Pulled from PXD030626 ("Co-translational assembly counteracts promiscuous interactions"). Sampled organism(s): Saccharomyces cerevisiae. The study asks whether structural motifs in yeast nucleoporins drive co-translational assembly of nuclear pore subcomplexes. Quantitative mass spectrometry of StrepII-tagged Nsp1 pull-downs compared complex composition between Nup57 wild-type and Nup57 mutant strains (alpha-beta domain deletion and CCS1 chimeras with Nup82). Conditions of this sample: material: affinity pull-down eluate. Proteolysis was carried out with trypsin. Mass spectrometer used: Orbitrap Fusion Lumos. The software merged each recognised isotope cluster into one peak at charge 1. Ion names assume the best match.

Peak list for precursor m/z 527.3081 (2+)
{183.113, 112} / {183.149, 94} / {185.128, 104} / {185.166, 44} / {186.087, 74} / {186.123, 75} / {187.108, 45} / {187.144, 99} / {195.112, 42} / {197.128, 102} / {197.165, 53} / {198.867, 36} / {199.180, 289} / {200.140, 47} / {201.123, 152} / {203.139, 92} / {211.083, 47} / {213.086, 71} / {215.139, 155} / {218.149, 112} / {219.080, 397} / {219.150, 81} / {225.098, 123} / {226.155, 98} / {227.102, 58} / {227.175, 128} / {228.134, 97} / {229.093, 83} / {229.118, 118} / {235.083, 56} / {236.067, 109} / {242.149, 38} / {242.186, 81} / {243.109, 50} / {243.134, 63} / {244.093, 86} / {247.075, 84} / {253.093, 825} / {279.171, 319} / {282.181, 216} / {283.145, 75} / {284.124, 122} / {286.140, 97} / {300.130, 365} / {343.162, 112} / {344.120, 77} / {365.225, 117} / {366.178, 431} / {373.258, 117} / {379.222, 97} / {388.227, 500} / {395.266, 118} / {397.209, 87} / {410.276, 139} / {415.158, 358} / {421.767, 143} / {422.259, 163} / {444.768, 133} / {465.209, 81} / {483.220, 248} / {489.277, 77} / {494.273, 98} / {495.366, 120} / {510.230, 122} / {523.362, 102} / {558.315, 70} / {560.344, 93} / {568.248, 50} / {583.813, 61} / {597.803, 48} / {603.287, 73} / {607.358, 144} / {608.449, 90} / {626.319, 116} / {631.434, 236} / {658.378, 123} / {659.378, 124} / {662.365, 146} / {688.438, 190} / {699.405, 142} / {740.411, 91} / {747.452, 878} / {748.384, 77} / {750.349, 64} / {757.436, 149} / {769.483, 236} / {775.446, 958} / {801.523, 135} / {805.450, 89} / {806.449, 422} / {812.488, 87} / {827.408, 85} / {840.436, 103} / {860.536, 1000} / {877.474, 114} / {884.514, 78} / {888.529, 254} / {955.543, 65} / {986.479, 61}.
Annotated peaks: 279.17 -> y2, 560.34 -> y5, 688.44 -> y6, 801.52 -> y7, 253.09 -> b2, 366.18 -> b3, 494.27 -> b4, 662.37 -> b6, 775.45 -> b7, 388.23 -> b7++, 888.53 -> b8, 444.77 -> b8++, 235.08 -> b2-H2O, 757.44 -> b7-H2O, 379.22 -> b7-H2O++, 225.10 -> a2, 747.45 -> a7, 860.54 -> a8, 282.18 -> internal PAL, 395.27 -> internal PALL, 410.28 -> internal LKPA
Ranking: {"DHLKPALLF": 0.99}
Modified residues: none
Mass error: -0.2 ppm
Share of listed intensity explained: 44%
Bonds covered: 6 of 8
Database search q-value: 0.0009
Taxon: Saccharomyces cerevisiae
Termini: one end was not made by the enzyme
Residues the ladder does not order: D1-H2, P5-A6